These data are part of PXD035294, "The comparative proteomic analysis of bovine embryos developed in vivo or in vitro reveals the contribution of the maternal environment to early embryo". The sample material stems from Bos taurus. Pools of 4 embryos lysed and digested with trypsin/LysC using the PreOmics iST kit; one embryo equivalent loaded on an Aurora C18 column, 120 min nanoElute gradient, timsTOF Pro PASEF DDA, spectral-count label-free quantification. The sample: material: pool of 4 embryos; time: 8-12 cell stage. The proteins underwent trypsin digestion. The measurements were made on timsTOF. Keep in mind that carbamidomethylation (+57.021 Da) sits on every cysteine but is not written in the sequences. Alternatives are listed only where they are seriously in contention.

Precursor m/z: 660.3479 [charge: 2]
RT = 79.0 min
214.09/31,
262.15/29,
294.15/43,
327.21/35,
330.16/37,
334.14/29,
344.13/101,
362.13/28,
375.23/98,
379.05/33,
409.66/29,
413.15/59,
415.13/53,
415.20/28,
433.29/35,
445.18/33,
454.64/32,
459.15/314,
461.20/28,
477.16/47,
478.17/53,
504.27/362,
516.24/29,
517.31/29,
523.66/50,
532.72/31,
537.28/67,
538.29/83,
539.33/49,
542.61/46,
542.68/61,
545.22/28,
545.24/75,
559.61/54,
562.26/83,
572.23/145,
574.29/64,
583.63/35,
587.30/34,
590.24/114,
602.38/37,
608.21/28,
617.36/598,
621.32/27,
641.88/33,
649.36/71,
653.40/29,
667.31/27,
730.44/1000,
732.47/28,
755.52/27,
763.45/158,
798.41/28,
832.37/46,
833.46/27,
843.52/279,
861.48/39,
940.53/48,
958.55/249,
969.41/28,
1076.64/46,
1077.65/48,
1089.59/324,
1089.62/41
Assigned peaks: 262.15 y2 +SR, 375.23 y3 +I, 504.27 y4 +E, 617.36 y5 +L, 730.44 y6 +L, 843.52 y7 +I, 958.55 y8 +D, 1089.59 y9 +M, 362.13 b3 +ETM, 477.16 b4 +D, 590.24 b5 +I, 940.53 y8-H2O, 587.30 y10-NH3^2+, 344.13 b3-H2O, 459.15 b4-H2O, 572.23 b5-H2O, 798.41 b7-H2O, 334.14 a3, 330.16 EIS internal
Peptide candidates:
1) ETMDILLEISR (99%)
Modified residues: none | Molecular formula: C56H98N14O20S | Bonds covered: 8 of 10 | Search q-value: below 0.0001 | Species: Bos taurus